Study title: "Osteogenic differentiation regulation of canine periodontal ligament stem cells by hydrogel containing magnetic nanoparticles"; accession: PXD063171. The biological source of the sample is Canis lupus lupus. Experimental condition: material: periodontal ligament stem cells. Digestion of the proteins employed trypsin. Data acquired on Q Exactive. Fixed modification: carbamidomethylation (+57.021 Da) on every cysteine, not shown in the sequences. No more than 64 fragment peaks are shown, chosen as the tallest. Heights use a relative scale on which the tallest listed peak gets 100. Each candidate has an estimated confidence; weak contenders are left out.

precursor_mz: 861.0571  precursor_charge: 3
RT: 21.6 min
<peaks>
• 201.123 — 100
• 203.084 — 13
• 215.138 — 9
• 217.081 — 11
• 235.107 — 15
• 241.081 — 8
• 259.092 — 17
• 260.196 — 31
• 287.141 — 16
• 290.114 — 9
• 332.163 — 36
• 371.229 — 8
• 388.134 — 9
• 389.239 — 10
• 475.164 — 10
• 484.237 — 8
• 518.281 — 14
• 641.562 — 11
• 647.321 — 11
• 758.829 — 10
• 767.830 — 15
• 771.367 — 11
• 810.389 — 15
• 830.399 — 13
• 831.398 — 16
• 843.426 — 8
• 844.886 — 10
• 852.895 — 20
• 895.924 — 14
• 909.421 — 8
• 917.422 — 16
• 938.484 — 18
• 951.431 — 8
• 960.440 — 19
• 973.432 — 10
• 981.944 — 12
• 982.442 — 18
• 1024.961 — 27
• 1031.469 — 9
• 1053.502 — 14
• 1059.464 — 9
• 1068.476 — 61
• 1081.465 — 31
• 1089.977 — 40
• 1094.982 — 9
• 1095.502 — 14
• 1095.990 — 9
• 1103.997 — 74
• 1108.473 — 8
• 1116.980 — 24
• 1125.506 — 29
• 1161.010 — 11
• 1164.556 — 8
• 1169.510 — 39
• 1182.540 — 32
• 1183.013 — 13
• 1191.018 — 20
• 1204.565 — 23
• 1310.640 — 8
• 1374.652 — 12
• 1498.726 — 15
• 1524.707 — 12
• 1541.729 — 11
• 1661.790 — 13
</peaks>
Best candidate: unidentified
Precursor neutral mass: 2580.149 Da